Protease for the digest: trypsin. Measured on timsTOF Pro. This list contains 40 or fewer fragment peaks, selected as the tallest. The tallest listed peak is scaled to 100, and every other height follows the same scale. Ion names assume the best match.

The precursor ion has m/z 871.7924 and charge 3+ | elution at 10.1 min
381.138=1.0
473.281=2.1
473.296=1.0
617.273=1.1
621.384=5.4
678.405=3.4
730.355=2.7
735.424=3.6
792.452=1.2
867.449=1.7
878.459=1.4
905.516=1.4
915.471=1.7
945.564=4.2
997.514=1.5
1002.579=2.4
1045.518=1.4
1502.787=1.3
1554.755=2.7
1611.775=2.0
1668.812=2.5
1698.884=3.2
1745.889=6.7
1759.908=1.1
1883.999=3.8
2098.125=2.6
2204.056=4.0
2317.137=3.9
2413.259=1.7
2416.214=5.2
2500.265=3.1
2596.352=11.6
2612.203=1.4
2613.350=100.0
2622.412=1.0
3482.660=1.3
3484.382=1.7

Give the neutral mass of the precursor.
It comes to 2612.355 Da, via (m/z − 1.00728) × 3.

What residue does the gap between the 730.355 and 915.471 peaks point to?
The spacing of 185.116 matches lysine (K) with carbamidomethylation, whose residue mass is 185.116.

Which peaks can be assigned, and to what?
y8 2+ at 473.28 | b6 at 617.27 | y5 at 621.38 | b7 at 730.36 | y6 at 735.42 | b8 at 915.47 | y8 at 945.56 | b19 2+ at 1045.52 | b14 at 1554.76 | b15 at 1668.81 | y15 at 1698.88 | y16 at 1884.00 | y18 at 2098.13 | y21 at 2413.26 | y22 at 2500.27 | prec at 2613.35

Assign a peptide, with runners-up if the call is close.
1) LSEGETIK[Carbamidomethyl]PVENAENPLNPVIHR: 85%

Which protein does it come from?
Adenylate kinase 9 (Ak9, G3UYQ4), residues 1339 to 1361.

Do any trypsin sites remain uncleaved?
There are none.